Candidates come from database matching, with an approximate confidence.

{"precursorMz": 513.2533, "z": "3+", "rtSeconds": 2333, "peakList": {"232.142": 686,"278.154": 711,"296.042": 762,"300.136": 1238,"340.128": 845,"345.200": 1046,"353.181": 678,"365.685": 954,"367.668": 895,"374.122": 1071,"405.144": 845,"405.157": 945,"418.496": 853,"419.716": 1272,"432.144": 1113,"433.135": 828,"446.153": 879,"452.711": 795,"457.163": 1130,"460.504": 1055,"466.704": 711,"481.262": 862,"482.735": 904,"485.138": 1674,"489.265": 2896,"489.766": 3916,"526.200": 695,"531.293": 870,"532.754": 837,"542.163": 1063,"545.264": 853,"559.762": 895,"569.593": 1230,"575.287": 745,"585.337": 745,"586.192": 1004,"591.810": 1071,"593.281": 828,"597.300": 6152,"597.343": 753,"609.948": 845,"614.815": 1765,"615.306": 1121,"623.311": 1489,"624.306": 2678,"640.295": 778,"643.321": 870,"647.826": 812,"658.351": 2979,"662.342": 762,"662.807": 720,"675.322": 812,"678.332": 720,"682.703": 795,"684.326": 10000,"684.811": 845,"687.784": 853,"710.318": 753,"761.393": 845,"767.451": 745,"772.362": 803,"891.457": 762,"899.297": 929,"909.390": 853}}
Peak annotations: 232.142 (y2+); 489.265 (y8++); 532.754 (b9++); 597.300 (y10++); 658.351 (y6+); 675.322 (y11-H2O++); 684.326 (y11++)
Candidates:
* GLC[Propionamide]TDYRPSLEGR, 99%
Formula: C64H104N20O22S | Precursor error: +1.7 ppm | Intensity explained: 30% | Cleavages seen: 6 of 12 | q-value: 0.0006 | Protein's organism: Homo sapiens | Residues the ladder does not order: G1-L2, T4-D5, Y6-R7, P8-S9, L10-E11, G12-R13

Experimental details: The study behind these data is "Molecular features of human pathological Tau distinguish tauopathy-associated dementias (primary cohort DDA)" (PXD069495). Biological source: Homo sapiens. Sample conditions: material: cerebral cortex; clinical group: chronic traumatic encephalopathy; extract: sarkosyl-insoluble fraction. Digestion: trypsin. Run on timsTOF Pro.